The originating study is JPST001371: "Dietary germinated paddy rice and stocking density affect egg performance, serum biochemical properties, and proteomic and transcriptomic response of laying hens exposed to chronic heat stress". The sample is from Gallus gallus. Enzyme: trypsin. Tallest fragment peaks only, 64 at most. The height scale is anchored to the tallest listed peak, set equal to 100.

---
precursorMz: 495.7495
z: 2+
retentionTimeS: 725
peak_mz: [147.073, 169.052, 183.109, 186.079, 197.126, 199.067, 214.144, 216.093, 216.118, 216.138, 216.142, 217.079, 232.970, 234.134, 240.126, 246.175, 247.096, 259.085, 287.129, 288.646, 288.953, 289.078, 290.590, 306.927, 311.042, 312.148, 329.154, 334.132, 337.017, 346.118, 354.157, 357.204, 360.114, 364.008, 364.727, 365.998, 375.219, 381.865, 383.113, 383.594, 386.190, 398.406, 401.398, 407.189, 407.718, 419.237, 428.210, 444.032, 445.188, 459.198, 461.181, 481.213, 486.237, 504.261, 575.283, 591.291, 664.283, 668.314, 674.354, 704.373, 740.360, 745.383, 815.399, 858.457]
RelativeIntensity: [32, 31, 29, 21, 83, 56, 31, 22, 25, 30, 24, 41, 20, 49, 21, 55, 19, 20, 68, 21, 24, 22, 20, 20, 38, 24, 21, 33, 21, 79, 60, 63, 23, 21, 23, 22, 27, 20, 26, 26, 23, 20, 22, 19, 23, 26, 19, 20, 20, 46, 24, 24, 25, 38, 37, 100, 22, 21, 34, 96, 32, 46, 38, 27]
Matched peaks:
y5	591.291
y6	704.373
int(SEE)	346.118
b3	287.129
y3-H2O	357.204
y2	246.175
int(LSEE)	459.198
y7-NH3	815.399
y4	504.261
y3	375.219
y7-H2O++	407.718
int(SEEV)	445.188
Candidate: TGQLSEEVK [99%]
PTMs: none
Share of listed intensity explained: 31%
Backbone bonds with an ion: 5 of 8
Observed mass: 989.484 Da